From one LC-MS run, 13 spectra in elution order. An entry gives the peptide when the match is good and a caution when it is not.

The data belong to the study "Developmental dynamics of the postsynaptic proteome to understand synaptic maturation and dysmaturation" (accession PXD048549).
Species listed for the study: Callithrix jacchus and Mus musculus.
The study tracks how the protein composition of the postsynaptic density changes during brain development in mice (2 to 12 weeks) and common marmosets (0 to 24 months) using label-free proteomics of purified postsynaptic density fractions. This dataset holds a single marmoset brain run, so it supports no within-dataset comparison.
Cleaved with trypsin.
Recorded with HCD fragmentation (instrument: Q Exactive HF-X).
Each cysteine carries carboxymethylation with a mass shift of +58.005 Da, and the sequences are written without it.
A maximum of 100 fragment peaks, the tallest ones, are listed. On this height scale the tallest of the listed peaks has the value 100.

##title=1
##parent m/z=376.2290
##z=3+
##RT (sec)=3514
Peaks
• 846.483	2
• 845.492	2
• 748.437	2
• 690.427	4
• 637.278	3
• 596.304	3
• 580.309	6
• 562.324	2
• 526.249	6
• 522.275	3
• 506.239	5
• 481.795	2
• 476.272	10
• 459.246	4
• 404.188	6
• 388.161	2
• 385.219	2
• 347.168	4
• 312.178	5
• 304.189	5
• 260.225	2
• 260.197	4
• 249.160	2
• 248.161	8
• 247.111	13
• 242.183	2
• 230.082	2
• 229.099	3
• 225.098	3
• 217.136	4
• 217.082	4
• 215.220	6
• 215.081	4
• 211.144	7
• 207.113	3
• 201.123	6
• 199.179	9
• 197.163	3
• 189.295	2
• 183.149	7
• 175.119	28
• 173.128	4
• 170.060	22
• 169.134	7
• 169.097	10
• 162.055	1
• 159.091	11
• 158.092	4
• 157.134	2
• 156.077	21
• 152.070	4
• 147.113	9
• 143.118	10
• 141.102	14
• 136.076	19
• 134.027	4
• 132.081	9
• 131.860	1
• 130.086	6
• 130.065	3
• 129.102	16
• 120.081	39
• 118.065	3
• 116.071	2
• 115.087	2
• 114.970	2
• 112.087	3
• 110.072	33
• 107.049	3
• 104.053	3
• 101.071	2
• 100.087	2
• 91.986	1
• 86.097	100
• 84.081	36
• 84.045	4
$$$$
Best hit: IPAPLIHTKH
How sure: 0.45
Other candidates: none of these, 0.55
Explained peaks:
* 156.077 = y1+
* 385.219 = y3+
* 522.275 = y4+
* 748.437 = y6+
* 845.492 = y7+
* 211.144 = b2+
* 183.149 = a2+
* 690.427 = PLIHTK internal
* 84.081 = K-NH3 immonium
* 86.097 = L/I immonium
* 110.072 = H immonium

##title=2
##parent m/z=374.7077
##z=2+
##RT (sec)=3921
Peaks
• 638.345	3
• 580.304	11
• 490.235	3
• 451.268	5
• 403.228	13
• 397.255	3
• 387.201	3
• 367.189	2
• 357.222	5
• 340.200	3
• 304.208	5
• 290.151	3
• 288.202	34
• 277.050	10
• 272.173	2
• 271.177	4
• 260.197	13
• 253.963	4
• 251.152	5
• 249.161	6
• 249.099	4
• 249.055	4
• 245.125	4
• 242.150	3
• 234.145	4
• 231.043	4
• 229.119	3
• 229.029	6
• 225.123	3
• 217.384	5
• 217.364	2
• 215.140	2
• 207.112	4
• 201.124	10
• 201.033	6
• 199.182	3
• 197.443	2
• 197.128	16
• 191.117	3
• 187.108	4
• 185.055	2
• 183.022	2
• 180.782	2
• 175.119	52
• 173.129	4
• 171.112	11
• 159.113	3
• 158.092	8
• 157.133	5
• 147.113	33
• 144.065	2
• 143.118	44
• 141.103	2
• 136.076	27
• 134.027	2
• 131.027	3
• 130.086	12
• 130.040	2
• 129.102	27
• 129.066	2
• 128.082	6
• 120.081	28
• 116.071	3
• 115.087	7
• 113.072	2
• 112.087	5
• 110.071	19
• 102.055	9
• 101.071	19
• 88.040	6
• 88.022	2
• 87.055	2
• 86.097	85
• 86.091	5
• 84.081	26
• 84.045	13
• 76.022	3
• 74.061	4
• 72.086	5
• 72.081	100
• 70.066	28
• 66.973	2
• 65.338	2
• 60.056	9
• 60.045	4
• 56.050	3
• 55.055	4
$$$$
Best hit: no confident match

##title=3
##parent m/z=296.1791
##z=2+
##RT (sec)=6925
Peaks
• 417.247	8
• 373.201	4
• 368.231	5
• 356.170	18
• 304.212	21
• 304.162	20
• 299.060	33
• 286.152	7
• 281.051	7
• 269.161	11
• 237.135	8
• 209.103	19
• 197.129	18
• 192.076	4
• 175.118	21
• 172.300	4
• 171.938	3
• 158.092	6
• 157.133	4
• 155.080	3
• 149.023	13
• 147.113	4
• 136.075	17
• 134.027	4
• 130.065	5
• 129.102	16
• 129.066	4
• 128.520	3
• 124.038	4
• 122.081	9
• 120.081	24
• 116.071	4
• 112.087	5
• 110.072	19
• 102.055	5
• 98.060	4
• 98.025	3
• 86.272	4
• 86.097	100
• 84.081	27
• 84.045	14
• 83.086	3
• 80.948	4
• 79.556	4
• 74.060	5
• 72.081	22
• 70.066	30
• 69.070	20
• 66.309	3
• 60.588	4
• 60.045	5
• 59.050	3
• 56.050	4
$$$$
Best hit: not identified

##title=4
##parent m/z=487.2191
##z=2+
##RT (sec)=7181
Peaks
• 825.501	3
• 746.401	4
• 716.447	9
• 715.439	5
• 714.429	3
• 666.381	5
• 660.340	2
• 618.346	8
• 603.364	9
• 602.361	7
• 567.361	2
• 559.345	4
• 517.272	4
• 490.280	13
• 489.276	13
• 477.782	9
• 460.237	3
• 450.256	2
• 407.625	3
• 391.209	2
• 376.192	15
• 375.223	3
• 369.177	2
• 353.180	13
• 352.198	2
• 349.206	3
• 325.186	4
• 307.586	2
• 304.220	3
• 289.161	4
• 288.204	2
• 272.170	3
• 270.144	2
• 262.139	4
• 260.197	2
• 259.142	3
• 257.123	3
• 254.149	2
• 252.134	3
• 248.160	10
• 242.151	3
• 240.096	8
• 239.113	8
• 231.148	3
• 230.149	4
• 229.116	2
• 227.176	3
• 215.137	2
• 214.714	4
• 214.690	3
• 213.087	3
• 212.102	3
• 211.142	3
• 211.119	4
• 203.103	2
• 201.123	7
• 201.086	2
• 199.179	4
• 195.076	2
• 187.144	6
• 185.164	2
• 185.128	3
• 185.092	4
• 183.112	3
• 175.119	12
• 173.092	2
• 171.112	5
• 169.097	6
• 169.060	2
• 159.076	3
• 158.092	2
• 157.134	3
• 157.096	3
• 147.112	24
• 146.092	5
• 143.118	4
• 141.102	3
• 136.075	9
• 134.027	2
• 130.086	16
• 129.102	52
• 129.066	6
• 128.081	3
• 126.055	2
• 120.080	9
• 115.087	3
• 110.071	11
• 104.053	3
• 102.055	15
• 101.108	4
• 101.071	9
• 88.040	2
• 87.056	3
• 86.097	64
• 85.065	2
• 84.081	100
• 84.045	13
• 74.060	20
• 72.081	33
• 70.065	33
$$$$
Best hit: unidentified

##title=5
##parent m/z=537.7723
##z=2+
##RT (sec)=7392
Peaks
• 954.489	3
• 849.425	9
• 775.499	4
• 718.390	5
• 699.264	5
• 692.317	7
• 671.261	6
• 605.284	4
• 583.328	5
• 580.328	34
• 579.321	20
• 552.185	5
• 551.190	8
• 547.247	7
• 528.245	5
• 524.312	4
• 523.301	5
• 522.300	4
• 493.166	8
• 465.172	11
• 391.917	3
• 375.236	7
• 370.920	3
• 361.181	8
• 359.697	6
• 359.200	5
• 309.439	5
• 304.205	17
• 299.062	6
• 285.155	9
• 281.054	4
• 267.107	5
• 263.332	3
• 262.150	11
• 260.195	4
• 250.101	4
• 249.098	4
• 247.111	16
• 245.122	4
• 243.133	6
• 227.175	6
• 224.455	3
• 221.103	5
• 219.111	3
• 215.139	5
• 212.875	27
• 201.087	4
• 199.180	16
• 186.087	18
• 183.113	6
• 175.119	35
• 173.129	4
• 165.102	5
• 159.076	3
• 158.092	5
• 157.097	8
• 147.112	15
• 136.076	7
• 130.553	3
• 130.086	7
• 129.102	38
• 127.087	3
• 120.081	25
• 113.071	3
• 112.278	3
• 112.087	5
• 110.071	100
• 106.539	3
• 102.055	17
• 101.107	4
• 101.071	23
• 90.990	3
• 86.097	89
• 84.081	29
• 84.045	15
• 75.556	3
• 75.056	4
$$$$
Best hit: unknown

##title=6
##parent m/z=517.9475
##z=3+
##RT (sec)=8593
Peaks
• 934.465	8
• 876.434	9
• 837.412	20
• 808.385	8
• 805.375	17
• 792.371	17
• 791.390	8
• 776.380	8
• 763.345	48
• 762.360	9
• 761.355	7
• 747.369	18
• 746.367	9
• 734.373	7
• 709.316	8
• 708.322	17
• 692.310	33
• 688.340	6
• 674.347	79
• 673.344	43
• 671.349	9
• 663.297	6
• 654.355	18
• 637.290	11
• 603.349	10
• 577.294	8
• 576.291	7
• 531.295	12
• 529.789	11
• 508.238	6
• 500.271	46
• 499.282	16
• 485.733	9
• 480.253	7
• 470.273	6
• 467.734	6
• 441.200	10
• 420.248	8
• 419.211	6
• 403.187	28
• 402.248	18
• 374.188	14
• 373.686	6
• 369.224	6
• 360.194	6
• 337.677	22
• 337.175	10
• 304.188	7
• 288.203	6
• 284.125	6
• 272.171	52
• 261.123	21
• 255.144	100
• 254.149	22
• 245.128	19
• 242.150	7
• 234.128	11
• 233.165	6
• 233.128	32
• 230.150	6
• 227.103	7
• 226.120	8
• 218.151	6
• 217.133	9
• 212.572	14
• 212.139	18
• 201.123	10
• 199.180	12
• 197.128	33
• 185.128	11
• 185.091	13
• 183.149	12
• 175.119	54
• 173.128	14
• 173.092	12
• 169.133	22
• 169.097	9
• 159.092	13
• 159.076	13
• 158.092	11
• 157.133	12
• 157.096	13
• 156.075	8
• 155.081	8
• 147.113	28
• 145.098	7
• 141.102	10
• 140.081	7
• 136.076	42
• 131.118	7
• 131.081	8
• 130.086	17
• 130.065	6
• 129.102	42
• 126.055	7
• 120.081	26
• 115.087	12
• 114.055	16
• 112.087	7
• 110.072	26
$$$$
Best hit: LPPGEPGLHPSPTPR
How sure: 0.70
Other candidates: none of these, 0.30
Explained peaks:
* 175.119 = y1+
* 272.171 = y2+
* 470.273 = y4+
* 654.355 = y6+
* 529.789 = y10++
* 671.349 = y13++
* 480.253 = y14+++
* 158.092 = y1-NH3+
* 255.144 = y2-NH3+
* 183.149 = a2+
* 110.072 = H immonium
* 112.087 = R-NH3 immonium

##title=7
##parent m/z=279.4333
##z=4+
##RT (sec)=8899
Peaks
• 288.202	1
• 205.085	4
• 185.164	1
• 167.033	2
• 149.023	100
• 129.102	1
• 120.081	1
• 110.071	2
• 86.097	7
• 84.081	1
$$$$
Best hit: none found

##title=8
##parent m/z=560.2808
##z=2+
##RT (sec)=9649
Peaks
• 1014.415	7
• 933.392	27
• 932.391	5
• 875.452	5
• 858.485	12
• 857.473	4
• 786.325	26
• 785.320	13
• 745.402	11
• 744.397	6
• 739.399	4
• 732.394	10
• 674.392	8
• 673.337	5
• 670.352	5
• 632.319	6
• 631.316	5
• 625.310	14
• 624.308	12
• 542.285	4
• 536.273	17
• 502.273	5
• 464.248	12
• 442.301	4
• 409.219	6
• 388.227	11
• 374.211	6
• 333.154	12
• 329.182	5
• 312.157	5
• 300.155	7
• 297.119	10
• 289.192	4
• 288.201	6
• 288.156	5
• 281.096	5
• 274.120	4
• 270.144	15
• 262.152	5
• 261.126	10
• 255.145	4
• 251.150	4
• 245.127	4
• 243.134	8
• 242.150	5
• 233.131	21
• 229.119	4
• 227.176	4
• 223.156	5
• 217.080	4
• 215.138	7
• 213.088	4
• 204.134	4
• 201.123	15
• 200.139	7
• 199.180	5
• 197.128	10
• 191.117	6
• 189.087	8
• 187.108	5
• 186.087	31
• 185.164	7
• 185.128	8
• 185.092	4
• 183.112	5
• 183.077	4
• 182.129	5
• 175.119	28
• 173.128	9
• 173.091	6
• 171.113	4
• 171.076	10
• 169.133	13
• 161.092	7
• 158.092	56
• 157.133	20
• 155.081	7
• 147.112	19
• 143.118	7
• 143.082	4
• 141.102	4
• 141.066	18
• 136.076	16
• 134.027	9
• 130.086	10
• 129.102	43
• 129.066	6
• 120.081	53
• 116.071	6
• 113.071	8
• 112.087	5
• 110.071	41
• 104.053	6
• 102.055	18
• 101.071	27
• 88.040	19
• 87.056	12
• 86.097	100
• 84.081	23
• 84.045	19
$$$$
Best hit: EANMPLPGYK
How sure: 0.35
Other candidates: none of these, 0.65
Explained peaks:
* 147.112 = y1+
* 464.248 = y4+
* 674.392 = y6+
* 129.102 = y1-H2O+
* 130.086 = y1-NH3+
* 329.182 = y6-NH3++
* 183.077 = b2-H2O+
* 297.119 = b3-H2O+
* 102.055 = a1+
* 173.091 = a2+
* 84.045 = E-H2O immonium
* 84.081 = K-NH3 immonium
* 86.097 = L/I immonium
* 87.056 = N immonium
* 104.053 = M immonium
* 136.076 = Y immonium

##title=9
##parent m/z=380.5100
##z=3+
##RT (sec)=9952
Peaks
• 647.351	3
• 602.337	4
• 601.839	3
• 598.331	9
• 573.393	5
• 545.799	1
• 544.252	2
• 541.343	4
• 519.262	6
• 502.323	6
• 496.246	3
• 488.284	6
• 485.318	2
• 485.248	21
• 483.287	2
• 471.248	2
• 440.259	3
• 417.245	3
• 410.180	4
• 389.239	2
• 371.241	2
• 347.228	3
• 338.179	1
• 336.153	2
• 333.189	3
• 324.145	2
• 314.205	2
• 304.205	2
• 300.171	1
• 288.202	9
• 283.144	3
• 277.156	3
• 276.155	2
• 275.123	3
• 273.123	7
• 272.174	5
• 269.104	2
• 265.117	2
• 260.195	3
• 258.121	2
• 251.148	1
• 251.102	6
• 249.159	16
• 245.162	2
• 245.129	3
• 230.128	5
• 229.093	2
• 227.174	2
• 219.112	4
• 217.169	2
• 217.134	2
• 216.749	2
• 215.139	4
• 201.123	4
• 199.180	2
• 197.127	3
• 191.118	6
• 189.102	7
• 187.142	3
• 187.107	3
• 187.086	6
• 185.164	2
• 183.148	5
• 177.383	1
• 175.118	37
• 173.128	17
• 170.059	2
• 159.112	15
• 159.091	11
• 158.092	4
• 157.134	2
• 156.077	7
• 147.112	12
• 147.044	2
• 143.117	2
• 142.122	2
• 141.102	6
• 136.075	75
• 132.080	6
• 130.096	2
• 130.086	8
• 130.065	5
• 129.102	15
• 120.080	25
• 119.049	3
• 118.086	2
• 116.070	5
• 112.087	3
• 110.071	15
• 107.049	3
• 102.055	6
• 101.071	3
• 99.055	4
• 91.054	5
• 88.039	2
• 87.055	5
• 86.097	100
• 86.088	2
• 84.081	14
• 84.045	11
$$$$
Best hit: no confident match

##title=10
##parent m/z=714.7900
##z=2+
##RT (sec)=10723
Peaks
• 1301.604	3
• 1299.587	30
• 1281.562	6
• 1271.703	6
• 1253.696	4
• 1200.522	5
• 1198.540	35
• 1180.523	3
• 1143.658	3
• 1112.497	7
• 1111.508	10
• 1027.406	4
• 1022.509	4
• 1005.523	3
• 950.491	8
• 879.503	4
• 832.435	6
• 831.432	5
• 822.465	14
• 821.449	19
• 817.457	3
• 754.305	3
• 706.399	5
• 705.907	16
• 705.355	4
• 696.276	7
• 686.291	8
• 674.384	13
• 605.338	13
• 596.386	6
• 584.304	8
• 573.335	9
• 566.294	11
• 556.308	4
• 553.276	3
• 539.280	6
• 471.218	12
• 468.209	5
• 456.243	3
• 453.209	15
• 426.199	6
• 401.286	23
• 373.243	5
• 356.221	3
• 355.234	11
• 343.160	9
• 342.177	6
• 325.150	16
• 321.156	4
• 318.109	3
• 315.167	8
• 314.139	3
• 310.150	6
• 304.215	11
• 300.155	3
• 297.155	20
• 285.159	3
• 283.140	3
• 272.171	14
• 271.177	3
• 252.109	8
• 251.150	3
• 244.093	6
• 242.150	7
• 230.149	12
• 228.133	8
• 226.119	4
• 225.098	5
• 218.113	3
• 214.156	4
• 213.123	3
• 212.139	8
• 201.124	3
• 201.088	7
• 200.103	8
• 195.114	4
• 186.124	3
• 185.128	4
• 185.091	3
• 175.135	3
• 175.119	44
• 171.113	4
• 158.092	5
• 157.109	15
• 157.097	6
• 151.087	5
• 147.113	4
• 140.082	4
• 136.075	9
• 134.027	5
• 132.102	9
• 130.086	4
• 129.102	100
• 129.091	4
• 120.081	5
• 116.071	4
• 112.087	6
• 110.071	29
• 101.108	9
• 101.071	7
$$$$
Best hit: no peptide assigned

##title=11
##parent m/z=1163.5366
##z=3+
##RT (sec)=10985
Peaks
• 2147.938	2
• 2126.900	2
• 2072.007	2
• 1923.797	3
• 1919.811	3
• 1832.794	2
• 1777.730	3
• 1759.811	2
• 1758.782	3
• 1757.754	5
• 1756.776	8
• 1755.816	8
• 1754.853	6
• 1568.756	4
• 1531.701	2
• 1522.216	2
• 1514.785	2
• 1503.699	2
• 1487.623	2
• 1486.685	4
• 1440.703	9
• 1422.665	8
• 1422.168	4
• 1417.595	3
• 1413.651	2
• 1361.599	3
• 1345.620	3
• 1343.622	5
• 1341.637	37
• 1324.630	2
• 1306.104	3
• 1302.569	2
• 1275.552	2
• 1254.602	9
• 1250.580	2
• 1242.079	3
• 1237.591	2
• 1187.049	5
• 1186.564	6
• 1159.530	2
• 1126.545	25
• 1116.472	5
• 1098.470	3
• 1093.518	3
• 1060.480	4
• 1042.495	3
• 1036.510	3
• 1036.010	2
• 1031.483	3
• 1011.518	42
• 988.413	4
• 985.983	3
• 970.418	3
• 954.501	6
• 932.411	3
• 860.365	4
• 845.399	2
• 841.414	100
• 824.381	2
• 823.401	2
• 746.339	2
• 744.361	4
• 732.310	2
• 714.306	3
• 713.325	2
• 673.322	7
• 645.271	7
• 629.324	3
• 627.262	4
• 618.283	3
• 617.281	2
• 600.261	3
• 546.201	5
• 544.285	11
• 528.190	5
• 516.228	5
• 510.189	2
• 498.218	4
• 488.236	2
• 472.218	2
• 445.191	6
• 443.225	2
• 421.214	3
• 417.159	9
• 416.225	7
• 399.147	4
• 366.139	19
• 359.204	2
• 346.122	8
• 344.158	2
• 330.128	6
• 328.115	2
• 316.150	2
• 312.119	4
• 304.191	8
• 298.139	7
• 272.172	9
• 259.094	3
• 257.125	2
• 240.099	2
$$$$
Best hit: no confident match

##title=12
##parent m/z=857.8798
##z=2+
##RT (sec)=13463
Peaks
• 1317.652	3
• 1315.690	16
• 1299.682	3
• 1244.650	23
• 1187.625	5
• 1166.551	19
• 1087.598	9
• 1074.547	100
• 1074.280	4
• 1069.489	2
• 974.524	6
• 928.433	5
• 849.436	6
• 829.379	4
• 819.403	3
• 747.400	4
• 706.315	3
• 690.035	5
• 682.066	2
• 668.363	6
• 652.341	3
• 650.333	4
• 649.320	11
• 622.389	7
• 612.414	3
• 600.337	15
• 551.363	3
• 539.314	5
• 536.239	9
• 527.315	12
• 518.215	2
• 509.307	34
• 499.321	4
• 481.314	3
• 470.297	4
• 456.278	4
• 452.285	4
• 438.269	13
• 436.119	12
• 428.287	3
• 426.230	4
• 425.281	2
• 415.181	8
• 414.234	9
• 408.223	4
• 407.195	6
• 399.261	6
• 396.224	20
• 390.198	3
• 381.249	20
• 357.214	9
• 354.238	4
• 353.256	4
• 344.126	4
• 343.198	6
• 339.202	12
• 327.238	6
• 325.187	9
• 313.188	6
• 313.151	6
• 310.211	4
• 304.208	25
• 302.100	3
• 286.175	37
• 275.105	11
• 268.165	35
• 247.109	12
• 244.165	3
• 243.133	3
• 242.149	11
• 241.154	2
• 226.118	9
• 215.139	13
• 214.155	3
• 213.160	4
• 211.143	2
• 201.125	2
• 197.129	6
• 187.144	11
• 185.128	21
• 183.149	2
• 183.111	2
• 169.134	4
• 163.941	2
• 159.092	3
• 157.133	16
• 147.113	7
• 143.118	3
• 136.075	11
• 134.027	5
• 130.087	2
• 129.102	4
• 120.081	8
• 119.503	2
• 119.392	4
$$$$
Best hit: CLCLPSYIGALCER
How sure: 0.45
Other candidates: none of these, 0.55
Explained peaks:
* 706.315 = y6+
* 819.403 = y7+
* 1069.489 = y9+
* 1166.551 = y10+
* 275.105 = b2+
* 436.119 = b3+
* 134.027 = a1+
* 247.109 = a2+
* 136.075 = Y immonium
Another precursor seems to contribute: AITIAGIPQSIIECVK (2+), giving y1+ 147.113, b2+ 185.128, b3+ 286.175, b4+ 399.261, y3+ 407.195, b5+ 470.297, b6+ 527.315, y4+ 536.239, y5+ 649.320, y7+ 849.436, y9+ 1074.547, y10+ 1187.625, y11+ 1244.650, y12+ 1315.690

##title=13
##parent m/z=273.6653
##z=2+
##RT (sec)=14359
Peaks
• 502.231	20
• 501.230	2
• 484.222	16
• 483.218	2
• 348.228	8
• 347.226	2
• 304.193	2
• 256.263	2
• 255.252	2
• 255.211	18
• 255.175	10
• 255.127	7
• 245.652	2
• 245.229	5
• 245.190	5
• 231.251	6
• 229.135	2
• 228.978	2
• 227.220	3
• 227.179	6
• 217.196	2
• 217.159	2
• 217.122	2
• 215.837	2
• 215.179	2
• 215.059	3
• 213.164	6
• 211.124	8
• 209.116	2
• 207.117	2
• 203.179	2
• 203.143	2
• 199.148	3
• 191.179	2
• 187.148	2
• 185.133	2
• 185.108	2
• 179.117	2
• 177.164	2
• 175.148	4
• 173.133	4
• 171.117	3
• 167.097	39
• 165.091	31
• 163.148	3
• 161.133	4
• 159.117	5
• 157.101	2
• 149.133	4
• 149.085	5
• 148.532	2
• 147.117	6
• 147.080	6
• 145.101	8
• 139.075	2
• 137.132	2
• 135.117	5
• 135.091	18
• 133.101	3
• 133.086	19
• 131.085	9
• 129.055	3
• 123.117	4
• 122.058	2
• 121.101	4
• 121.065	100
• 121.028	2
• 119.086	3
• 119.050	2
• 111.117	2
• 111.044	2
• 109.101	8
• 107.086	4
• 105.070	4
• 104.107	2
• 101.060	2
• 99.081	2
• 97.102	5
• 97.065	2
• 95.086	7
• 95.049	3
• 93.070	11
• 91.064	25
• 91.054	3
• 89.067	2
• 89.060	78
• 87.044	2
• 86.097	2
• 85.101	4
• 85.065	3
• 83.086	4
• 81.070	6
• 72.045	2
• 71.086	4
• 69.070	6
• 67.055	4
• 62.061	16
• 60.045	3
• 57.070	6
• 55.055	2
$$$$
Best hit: unassigned